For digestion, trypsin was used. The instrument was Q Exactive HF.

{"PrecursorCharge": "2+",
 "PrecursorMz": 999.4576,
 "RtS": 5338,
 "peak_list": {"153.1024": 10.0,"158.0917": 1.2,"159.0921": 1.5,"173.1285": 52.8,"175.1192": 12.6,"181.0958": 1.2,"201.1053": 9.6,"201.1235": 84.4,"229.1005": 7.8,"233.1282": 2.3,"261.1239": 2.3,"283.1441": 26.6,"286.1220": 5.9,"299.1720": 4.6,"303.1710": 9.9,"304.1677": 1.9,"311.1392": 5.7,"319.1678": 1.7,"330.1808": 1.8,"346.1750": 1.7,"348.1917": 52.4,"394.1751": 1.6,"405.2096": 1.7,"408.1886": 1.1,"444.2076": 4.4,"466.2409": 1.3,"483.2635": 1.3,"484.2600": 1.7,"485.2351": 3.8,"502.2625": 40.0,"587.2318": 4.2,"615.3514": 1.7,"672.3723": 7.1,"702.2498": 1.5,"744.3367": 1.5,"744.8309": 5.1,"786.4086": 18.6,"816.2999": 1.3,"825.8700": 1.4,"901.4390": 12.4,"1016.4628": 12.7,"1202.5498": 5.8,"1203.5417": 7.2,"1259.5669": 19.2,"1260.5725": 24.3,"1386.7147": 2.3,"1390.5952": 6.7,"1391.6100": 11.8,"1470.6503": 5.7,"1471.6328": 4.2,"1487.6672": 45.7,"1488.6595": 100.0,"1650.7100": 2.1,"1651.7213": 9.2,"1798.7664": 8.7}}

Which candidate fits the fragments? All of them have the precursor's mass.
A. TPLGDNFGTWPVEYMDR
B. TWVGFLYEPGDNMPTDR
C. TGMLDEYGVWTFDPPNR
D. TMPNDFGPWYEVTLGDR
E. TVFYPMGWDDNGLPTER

Best fit: E
Matching the b and y ions to the spectrum gives 1 for A, 1 for B, 2 for C, 2 for D and 17 for E.

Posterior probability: 0.99
Matched peaks: 158.0917 y1-NH3, 159.0921 imm. W, 173.1285 a2, 175.1192 y1, 201.1053 int PM-CO, 201.1235 b2, 229.1005 int PM, 233.1282 int YP-CO, 261.1239 int YP, 283.1441 int FY-CO, 286.1220 int PMG, 311.1392 int FY, 330.1808 b3-H2O, 348.1917 b3, 405.2096 y3, 484.2600 y4-H2O, 485.2351 y4-NH3, 502.2625 y4, 587.2318 int PMGWD, 615.3514 y5, 672.3723 y6, 744.3367 y13^2, 786.4086 y7, 825.8700 y14^2, 901.4390 y8, 1016.4628 y9, 1202.5498 y10, 1259.5669 y11, 1260.5725 y11 isotope, 1390.5952 y12, 1470.6503 y13-NH3, 1487.6672 y13, 1650.7100 y14